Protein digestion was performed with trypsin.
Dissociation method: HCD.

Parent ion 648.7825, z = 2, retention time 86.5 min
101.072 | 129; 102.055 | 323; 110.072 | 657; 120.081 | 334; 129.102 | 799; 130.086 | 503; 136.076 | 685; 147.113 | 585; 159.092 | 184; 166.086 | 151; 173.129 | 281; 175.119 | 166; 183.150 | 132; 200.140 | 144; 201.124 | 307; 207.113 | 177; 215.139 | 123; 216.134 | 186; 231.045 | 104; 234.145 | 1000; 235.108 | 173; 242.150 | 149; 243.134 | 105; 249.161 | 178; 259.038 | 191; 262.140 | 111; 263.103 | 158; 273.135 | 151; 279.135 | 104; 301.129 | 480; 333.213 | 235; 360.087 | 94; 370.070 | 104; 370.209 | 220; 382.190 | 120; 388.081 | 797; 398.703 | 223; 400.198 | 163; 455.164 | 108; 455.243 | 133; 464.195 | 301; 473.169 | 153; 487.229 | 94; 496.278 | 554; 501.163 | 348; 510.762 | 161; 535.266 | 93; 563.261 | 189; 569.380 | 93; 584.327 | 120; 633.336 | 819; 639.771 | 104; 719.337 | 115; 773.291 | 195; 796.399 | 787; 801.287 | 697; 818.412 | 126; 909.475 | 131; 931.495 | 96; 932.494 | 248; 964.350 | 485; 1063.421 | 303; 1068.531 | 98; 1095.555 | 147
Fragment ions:
102.055 immonium E
110.072 immonium H
129.102 y1-H2O
130.086 y1-NH3
136.076 immonium Y
147.113 y1
215.139 int. EL-CO
216.134 y2-H2O
231.045 a2
234.145 y2
243.134 int. EL
259.038 b2
273.135 int. YH-CO
301.129 int. YH
333.213 y3
360.087 a3
370.070 b3-H2O
388.081 b3
398.703 y6++
400.198 int. HYV
455.243 y7++
464.195 int. YHY
473.169 a4
487.229 int. HYVS
496.278 y4
501.163 b4
510.762 y8-H2O++
563.261 int. YHYV
633.336 y5
639.771 precursor-H2O++
773.291 a6
796.399 y6
801.287 b6
909.475 y7
964.350 b7
1063.421 b8
Top hit: C[Pyro-carbamidomethyl]DELYHYVSK
ID confidence: 75%